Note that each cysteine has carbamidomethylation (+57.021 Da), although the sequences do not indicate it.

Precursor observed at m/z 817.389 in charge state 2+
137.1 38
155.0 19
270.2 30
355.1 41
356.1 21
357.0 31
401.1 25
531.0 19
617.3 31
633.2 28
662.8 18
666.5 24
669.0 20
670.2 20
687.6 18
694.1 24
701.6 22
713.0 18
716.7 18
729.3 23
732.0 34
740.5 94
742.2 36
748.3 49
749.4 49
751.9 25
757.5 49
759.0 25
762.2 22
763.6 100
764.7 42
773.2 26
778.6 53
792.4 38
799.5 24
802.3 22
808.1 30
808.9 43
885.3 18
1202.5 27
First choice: none found

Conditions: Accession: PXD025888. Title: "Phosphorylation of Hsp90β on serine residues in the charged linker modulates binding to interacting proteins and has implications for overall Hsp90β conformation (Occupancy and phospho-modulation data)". Species: Homo sapiens. Data were collected on Orbitrap Fusion. Low-resolution MS/MS; allow 0.5 m/z on fragment masses.